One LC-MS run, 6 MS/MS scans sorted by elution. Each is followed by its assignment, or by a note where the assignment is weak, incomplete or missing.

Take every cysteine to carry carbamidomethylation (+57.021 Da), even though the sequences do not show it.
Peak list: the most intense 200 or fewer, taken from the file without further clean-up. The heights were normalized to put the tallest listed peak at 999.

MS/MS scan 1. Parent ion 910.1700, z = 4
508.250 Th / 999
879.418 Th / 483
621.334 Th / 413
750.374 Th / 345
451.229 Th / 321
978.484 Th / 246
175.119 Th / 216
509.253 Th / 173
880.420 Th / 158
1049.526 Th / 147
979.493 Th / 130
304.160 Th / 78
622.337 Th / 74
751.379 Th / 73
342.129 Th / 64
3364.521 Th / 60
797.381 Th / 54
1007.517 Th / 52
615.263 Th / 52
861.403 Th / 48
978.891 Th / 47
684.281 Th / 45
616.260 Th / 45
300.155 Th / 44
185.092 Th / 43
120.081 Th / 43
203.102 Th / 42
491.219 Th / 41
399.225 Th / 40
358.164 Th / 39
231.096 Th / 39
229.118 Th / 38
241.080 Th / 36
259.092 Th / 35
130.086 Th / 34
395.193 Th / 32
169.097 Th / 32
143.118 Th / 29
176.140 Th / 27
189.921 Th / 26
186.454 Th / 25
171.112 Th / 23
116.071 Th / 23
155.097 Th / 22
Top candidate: [Acetyl]-TTEETASISGSPAESSCQVEHSSALAVEELGFER
Confidence: strong, 90%
Also possible: n/a
Molecular formula: C150H237N41O62S
From protein: Ubiquitin carboxyl-terminal hydrolase MINDY-3 (MINDY3, Q9H8M7)
Protein's organism: Homo sapiens
Observed mass: 3636.651 Da
Peak assignments:
  116.071 a1
  120.081 imm F
  143.118 AV-CO internal
  169.097 PA internal
  171.112 AV internal
  175.119 y1
  185.092 SP internal
  203.102 TE-CO internal
  229.118 VE internal
  231.096 TE internal
  241.080 EE-H2O internal
  259.092 EE internal
  300.155 AVE internal
  304.160 y2
  451.229 y3
  491.219 y4-NH3
  508.250 y4
  509.253 y4 isotope
  621.334 y5
  622.337 y5 isotope
  750.374 y6
  751.379 y6 isotope
  861.403 y7-H2O
  879.418 y7
  880.420 y7 isotope
  978.484 y8
  979.493 y8 isotope
  1049.526 y9

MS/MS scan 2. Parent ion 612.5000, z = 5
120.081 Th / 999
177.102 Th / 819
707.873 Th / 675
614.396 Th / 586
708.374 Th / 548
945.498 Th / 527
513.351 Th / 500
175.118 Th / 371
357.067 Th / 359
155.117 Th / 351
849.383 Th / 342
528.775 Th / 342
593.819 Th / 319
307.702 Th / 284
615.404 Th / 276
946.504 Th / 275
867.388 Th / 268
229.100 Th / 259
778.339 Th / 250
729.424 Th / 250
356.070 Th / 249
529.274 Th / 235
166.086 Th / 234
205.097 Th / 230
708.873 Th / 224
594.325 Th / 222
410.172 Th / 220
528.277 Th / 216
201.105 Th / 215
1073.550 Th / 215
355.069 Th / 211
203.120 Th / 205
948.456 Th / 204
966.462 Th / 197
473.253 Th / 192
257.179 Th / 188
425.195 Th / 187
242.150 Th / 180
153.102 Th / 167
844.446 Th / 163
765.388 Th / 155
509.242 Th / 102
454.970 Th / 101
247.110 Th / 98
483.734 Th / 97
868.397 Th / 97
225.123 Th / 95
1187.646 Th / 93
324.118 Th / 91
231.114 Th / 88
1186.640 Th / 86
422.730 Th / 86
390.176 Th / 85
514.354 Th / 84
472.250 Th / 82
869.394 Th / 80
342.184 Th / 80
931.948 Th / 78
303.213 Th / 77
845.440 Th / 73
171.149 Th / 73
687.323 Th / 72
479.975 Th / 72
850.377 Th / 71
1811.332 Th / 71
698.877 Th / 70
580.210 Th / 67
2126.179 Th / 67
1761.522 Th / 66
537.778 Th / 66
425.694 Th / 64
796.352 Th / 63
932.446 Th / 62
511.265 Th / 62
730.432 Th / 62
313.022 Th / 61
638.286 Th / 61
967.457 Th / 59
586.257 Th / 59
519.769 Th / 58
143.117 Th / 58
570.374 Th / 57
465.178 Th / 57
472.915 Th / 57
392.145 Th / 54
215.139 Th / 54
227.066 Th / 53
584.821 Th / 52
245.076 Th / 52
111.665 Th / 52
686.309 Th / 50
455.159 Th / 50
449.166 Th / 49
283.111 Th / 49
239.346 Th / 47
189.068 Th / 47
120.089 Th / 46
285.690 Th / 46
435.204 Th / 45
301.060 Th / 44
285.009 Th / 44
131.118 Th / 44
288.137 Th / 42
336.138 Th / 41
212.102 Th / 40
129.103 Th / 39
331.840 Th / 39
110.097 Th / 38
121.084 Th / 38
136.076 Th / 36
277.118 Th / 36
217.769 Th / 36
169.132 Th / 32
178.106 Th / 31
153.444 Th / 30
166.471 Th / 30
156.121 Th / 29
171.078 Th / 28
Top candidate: VM[Oxidation]YVEGTAVVMGFEDPMLQTDDTPIKR
Confidence: strong, 90%
Also possible: n/a
Molecular formula: C133H212N32O44S3
From protein: Ubiquitin carboxyl-terminal hydrolase MINDY-3 (MINDY3, Q9H8M7)
Protein's organism: Homo sapiens
Observed mass: 3057.464 Da
Peak assignments:
  120.081 imm F
  121.084 imm F isotope
  136.076 imm Y
  175.118 y1
  177.102 GF-CO internal
  178.106 GF-CO internal isotope
  189.068 MG internal
  203.120 VM-CO internal
  205.097 GF internal
  227.066 ED-H2O internal
  229.100 b2-H2O
  231.114 VM internal
  242.150 LQ internal
  245.076 ED internal
  247.110 b2
  257.179 y4++
  277.118 FE internal
  288.137 VMG internal
  303.213 y2
  307.702 y5++
  336.138 MGF internal
  342.184 PML internal
  392.145 FED internal
  410.172 b3
  422.730 y7++
  435.204 VMGF internal
  449.166 GFED internal
  465.178 MGFE internal
  472.250 y12+++
  473.253 y8++
  509.242 b4
  513.351 y4
  514.354 y4 isotope
  528.277 y9-H2O++
  528.775 y9-NH3++
  529.274 y9-NH3++ isotope
  584.821 y10-H2O++
  593.819 y10++
  594.325 y10++ isotope
  614.396 y5
  615.404 y5 isotope
  638.286 b5
  707.873 y12++
  708.374 y12++ isotope
  708.873 y12++ 2nd isotope
  729.424 y6
  730.432 y6 isotope
  765.388 y13++
  778.339 b7-H2O
  796.352 b7
  844.446 y7
  849.383 b8-H2O
  867.388 b8
  868.397 b8 isotope
  869.394 b8 2nd isotope
  931.948 y16++
  932.446 y16++ isotope
  945.498 y8
  946.504 y8 isotope
  948.456 b9-H2O
  966.462 b9
  967.457 b9 isotope
  1073.550 y9
  1186.640 y10
  1187.646 y10 isotope

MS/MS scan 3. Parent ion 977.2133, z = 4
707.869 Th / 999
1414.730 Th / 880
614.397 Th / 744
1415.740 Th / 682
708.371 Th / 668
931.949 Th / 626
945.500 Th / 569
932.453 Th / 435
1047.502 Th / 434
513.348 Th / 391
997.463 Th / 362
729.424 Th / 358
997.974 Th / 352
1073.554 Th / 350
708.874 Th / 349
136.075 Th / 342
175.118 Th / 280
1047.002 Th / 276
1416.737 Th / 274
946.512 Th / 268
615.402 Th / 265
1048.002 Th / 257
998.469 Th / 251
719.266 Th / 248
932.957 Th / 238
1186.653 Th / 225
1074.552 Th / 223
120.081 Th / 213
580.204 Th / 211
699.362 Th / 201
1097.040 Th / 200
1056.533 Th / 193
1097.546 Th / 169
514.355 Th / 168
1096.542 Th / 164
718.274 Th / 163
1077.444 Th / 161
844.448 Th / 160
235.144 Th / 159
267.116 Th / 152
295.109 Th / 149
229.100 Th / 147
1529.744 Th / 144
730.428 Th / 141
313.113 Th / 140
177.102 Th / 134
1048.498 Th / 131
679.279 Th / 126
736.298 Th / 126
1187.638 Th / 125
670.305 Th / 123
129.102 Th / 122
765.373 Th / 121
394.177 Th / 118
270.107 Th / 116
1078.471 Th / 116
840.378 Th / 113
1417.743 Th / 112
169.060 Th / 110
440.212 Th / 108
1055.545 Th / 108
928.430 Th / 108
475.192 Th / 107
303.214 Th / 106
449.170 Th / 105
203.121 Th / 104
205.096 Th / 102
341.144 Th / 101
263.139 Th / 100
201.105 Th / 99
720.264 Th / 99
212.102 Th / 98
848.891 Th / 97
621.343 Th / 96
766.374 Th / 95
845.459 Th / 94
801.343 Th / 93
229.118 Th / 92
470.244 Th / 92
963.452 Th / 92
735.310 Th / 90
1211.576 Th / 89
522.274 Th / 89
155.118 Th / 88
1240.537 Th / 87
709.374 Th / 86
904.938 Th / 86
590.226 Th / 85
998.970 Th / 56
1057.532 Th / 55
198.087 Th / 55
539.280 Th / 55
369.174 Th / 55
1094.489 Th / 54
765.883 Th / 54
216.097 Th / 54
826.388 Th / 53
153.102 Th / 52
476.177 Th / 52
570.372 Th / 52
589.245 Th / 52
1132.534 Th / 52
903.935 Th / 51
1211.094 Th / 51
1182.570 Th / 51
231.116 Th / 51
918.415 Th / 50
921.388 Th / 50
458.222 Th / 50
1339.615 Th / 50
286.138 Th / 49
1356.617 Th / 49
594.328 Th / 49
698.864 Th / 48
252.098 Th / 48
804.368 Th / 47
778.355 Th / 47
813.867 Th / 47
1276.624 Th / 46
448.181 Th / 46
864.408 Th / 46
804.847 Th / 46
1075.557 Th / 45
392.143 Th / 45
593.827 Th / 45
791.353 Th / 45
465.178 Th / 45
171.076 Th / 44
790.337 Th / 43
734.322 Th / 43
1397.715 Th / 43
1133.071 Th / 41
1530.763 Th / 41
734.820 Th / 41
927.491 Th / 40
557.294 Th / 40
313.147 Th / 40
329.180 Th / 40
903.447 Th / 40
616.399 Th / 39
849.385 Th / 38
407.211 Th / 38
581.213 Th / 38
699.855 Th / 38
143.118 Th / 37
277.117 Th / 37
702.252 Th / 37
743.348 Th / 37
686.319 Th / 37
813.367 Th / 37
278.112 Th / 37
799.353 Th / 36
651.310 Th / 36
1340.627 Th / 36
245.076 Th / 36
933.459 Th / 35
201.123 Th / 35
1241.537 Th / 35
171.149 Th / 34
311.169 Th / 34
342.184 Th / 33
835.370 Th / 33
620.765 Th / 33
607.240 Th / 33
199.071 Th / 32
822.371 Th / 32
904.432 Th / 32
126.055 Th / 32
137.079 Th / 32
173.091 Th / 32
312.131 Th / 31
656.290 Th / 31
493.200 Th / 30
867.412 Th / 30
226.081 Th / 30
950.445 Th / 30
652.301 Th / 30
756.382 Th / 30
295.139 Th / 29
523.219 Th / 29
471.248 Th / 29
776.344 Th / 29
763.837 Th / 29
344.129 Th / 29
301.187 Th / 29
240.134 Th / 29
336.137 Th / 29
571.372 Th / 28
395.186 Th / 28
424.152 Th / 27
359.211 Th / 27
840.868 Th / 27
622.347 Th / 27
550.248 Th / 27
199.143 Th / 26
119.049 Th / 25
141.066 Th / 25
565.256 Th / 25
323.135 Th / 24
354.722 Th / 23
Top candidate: QSNYNEKVMYVEGTAVVMGFEDPMLQTDDTPIKR
Confidence: very strong, 99%
Also possible: n/a
Molecular formula: C169H265N43O57S3
From protein: Ubiquitin carboxyl-terminal hydrolase MINDY-3 (MINDY3, Q9H8M7)
Protein's organism: Homo sapiens
Observed mass: 3904.824 Da
Peak assignments:
  120.081 imm F
  136.075 imm Y
  137.079 imm Y isotope
  171.149 VV-CO internal
  173.091 TA internal
  175.118 y1
  177.102 GF-CO internal
  198.087 b2-H2O
  199.071 b2-NH3
  199.143 VV internal
  201.105 PM-CO internal
  201.123 VE-CO internal
  203.121 VM-CO internal
  205.096 GF internal
  216.097 b2
  229.100 PM internal
  229.118 VE internal
  231.116 VM internal
  235.144 YV-CO internal
  245.076 ED internal
  263.139 YV internal
  267.116 MY-CO internal
  277.117 FE internal
  278.112 NY internal
  286.138 VEG internal
  295.109 MY internal
  303.214 y2
  312.131 b3-H2O
  313.113 b3-NH3
  329.180 GTAV internal
  336.137 MGF internal
  342.184 PML internal
  344.129 DPM internal
  359.211 KVM internal
  392.143 FED internal
  394.177 VMY internal
  458.222 LQTD internal
  465.178 MGFE internal
  470.244 PMLQ internal
  471.248 PMLQ internal isotope
  475.192 b4-H2O
  476.177 b4-NH3
  493.200 b4
  513.348 y4
  514.355 y4 isotope
  522.274 KVMY internal
  523.219 MYVE internal
  590.226 b5-NH3
  593.827 y10++
  594.328 y10++ isotope
  607.240 b5
  614.397 y5
  615.402 y5 isotope
  616.399 y5 2nd isotope
  620.765 b10-NH3++
  670.305 b11-NH3++
  686.319 PMLQTD internal
  698.864 y12-H2O++
  699.362 y12-NH3++
  707.869 y12++
  708.371 y12++ isotope
  708.874 y12++ 2nd isotope
  709.374 y12++ 3rd isotope
  718.274 b6-H2O
  719.266 b6-NH3
  720.264 b6-NH3 isotope
  729.424 y6
  730.428 y6 isotope
  734.322 b12-H2O++
  734.820 b12-H2O++ isotope
  736.298 b6
  756.382 y13-H2O++
  765.373 y13++
  813.367 b14-H2O++
  813.867 b14-NH3++
  822.371 b14++
  844.448 y7
  848.891 b15-H2O++
  903.447 y15++
  927.491 y8-H2O
  931.949 y16++
  932.453 y16++ isotope
  932.957 y16++ 2nd isotope
  933.459 y16++ 3rd isotope
  945.500 y8
  963.452 b8
  997.463 y17++
  1047.002 y18++
  1047.502 y18++ isotope
  1048.002 y18++ 2nd isotope
  1048.498 y18++ 3rd isotope
  1055.545 y9-H2O
  1056.533 y9-NH3
  1057.532 y9-NH3 isotope
  1073.554 y9
  1074.552 y9 isotope
  1075.557 y9 2nd isotope
  1094.489 b9
  1096.542 y19++
  1097.040 y19++ isotope
  1097.546 y19++ 2nd isotope
  1182.570 y21++
  1186.653 y10
  1211.094 y22++
  1240.537 b10-NH3
  1241.537 b10-NH3 isotope
  1356.617 b11
  1397.715 y12-NH3
  1414.730 y12
  1415.740 y12 isotope
  1416.737 y12 2nd isotope
  1417.743 y12 3rd isotope
  1529.744 y13

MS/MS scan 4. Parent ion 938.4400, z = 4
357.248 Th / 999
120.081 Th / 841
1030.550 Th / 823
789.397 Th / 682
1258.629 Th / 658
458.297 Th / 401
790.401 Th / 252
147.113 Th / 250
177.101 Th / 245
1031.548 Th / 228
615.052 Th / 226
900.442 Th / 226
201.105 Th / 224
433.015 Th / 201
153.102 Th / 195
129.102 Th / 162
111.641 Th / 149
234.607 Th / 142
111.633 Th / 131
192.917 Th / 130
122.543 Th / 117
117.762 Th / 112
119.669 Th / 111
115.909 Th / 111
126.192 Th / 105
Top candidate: QSNYNEKVMYVEGTAVVMGFEDPMLQTDDTPIK at M+1
Confidence: weak, 60%
Also possible: n/a
Observed mass: 3749.731 Da (M+1 peak)
Peak assignments:
  120.081 imm F
  129.102 y1-H2O
  147.113 y1
  357.248 y3
  458.297 y4
  789.397 y7
  790.401 y7 isotope
  1030.550 y9
  1031.548 y9 isotope
  1258.629 y11

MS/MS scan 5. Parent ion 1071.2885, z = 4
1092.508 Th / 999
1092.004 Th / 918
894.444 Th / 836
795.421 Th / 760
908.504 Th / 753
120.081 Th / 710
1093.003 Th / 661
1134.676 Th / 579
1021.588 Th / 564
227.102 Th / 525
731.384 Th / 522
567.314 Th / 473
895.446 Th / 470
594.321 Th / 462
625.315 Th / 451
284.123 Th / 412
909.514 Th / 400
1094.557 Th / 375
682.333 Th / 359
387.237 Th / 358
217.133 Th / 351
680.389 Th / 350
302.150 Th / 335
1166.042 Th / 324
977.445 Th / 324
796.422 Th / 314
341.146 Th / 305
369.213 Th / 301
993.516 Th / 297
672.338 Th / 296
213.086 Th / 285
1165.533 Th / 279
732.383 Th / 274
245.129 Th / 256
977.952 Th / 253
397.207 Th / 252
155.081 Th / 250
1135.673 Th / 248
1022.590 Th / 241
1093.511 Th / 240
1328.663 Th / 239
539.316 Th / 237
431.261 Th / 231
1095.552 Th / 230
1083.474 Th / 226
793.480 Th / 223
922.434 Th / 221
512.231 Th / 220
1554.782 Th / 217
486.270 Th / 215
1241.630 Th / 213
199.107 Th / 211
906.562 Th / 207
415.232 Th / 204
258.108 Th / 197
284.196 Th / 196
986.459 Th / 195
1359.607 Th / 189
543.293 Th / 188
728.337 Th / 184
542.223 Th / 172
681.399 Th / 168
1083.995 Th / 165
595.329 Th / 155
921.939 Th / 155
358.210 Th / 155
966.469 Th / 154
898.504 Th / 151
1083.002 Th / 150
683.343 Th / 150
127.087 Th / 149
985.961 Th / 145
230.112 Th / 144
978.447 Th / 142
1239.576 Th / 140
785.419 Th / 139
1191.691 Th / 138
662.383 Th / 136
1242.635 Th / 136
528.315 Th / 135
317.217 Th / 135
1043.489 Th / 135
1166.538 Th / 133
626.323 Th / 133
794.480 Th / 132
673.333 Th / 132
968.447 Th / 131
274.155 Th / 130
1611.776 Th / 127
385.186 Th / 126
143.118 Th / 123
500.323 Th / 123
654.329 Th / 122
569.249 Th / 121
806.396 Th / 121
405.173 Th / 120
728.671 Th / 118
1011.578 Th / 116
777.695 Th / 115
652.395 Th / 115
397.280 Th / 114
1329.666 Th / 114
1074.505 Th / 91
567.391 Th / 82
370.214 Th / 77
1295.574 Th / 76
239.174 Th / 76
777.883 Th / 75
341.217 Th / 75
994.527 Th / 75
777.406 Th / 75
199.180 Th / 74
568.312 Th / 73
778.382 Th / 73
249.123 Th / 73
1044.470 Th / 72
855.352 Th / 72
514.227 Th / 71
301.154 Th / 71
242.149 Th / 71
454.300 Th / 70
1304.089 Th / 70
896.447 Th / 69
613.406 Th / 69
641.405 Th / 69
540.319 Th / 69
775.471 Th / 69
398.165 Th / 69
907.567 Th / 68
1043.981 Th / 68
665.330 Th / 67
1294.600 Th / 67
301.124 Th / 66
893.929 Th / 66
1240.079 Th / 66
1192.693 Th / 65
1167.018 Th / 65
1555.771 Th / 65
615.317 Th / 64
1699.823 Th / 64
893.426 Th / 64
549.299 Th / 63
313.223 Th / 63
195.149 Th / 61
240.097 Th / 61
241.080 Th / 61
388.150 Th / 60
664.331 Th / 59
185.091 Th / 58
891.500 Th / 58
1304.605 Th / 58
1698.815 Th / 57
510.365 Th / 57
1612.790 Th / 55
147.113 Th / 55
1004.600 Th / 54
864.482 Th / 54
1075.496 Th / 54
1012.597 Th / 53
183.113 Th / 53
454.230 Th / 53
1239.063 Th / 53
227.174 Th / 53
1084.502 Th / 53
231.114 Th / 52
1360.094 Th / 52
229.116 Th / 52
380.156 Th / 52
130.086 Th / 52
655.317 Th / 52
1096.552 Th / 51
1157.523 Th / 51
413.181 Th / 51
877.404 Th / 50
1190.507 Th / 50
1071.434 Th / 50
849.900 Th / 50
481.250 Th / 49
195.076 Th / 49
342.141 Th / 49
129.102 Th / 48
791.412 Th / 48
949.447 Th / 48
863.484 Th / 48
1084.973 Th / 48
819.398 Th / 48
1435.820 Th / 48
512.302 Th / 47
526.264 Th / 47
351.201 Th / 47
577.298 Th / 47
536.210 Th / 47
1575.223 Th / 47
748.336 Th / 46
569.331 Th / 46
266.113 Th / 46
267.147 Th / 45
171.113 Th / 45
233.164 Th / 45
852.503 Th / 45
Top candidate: LDPEGLGIILLGPFLQEFFPDQGSSGPESFTVYHYNGLK
Confidence: very strong, 99%
Also possible: n/a
Molecular formula: C201H293N45O59
From protein: Ubiquitin carboxyl-terminal hydrolase MINDY-3 (MINDY3, Q9H8M7)
Protein's organism: Homo sapiens
Observed mass: 4281.125 Da
Peak assignments:
  120.081 imm F
  127.087 GP-CO internal
  129.102 y1-H2O
  130.086 y1-NH3
  143.118 GL-CO internal
  147.113 y1
  155.081 GP internal
  171.113 GL internal
  185.091 DP-CO internal
  199.107 PE-CO internal
  199.180 II-CO internal
  213.086 DP internal
  217.133 PF-CO internal
  227.102 PE internal
  227.174 II internal
  229.116 b2
  230.112 QE-CO internal
  231.114 FT-H2O internal
  240.097 QE-H2O internal
  242.149 LQ internal
  245.129 PF internal
  249.123 FT internal
  258.108 QE internal
  266.113 PEG-H2O internal
  284.123 PEG internal
  284.196 LGI internal
  302.150 GPF internal
  317.217 y3
  341.146 PDQ internal
  341.217 GLGI internal
  358.210 PFL internal
  397.207 PEGL internal
  397.280 LGII internal
  398.165 PDQG internal
  405.173 QEF internal
  415.232 LGPF internal
  431.261 y4
  454.230 PEGLG internal
  486.270 PFLQ internal
  512.231 b5
  567.314 PEGLGI internal
  568.312 PEGLGI internal isotope
  577.298 y5-NH3
  594.321 y5
  595.329 y5 isotope
  625.315 b6
  626.323 b6 isotope
  664.331 b7-H2O
  682.333 b7
  728.337 y20+++
  728.671 y20+++ isotope
  731.384 y6
  732.383 y6 isotope
  777.406 b8-H2O
  777.883 y13++
  778.382 y13++ isotope
  795.421 b8
  796.422 b8 isotope
  806.396 y14++
  849.900 y15++
  893.426 y16++
  893.929 y16++ isotope
  894.444 y7
  895.446 y7 isotope
  896.447 y7 2nd isotope
  908.504 b9
  909.514 b9 isotope
  921.939 y17++
  922.434 y17++ isotope
  977.445 y18-NH3++
  977.952 y18-NH3++ isotope
  978.447 y18-NH3++ 2nd isotope
  985.961 y18++
  986.459 y18++ isotope
  993.516 y8
  994.527 y8 isotope
  1021.588 b10
  1022.590 b10 isotope
  1043.489 y19++
  1083.002 y20-H2O++
  1083.474 y20-NH3++
  1092.004 y20++
  1092.508 y20++ isotope
  1093.003 y20++ 2nd isotope
  1093.511 y20++ 3rd isotope
  1094.557 y9
  1095.552 y9 isotope
  1096.552 y9 2nd isotope
  1134.676 b11
  1135.673 b11 isotope
  1165.533 y21++
  1166.042 y21++ isotope
  1166.538 y21++ 2nd isotope
  1191.691 b12
  1192.693 b12 isotope
  1239.063 y22++
  1241.630 y10
  1242.635 y10 isotope
  1294.600 y23-H2O++
  1328.663 y11
  1329.666 y11 isotope
  1435.820 b14
  1611.776 y14
  1612.790 y14 isotope
  1698.815 y15
  1699.823 y15 isotope

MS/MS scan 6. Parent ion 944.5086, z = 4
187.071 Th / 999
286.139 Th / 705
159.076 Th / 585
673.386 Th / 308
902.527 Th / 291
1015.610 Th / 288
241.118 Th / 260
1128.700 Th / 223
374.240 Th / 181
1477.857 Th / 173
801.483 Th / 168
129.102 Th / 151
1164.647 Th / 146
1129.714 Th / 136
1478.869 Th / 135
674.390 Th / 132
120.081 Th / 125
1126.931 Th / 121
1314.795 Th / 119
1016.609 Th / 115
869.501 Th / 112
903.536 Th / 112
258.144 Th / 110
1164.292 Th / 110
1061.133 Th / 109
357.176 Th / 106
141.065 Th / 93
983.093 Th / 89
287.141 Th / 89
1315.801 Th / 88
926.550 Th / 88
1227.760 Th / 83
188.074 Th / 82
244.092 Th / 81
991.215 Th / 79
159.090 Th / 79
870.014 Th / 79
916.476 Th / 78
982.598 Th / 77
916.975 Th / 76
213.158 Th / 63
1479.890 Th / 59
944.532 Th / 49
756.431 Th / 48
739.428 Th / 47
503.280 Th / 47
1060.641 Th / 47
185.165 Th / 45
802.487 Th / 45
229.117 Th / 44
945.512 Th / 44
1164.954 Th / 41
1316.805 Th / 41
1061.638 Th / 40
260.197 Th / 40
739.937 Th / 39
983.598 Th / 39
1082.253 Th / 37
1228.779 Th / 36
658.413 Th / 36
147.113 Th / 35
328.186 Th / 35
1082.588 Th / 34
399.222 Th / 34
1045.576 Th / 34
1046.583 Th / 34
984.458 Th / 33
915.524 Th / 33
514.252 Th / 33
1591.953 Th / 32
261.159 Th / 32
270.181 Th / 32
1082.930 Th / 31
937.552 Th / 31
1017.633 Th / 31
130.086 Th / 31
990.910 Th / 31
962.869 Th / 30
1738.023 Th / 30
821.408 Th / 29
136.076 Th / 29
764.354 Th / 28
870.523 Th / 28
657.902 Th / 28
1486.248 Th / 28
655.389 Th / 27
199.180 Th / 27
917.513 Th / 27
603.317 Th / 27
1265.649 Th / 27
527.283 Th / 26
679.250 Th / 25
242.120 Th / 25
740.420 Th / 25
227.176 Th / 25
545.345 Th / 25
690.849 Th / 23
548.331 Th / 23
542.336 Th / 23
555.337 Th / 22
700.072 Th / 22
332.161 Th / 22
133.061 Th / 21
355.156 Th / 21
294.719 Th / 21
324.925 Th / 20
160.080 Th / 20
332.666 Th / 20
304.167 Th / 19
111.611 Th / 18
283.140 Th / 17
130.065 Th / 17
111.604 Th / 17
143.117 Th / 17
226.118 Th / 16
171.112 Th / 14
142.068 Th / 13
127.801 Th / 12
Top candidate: DAVLDQYSMWGNKFGVLLFLYSVLLTKGIENIK
Confidence: very strong, 99%
Also possible: n/a
Molecular formula: C178H276N40O48S
From protein: Ubiquitin carboxyl-terminal hydrolase MINDY-3 (MINDY3, Q9H8M7)
Protein's organism: Homo sapiens
Observed mass: 3774.005 Da
Peak assignments:
  120.081 imm F
  129.102 y1-H2O
  130.086 y1-NH3
  136.076 imm Y
  143.117 AV-CO internal
  147.113 y1
  159.076 a2
  159.090 imm W
  160.080 a2 isotope
  171.112 AV internal
  185.165 VL-CO internal
  187.071 b2
  188.074 b2 isotope
  199.180 LL-CO internal
  213.158 VL internal
  227.176 LL internal
  229.117 LD internal
  244.092 DQ internal
  258.144 a3
  260.197 y2
  261.159 LF internal
  270.181 GVL internal
  286.139 b3
  287.141 b3 isotope
  304.167 FGV internal
  328.186 y6-H2O++
  357.176 LDQ internal
  374.240 y3
  399.222 b4
  503.280 y4
  514.252 b5
  655.389 y17+++
  657.902 y12++
  673.386 y6
  674.390 y6 isotope
  739.428 y13++
  739.937 y13++ isotope
  801.483 y7
  802.487 y7 isotope
  869.501 y15++
  902.527 y8
  903.536 y8 isotope
  982.598 y17++
  983.093 y17++ isotope
  983.598 y17++ 2nd isotope
  1015.610 y9
  1016.609 y9 isotope
  1060.641 y19++
  1061.133 y19++ isotope
  1061.638 y19++ 2nd isotope
  1128.700 y10
  1227.760 y11
  1314.795 y12
  1315.801 y12 isotope
  1316.805 y12 2nd isotope
  1477.857 y13
  1478.869 y13 isotope
  1738.023 y15

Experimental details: In terms of species, the sample is from Homo sapiens. Digestion enzyme: trypsin. MS/MS fragmentation: HCD.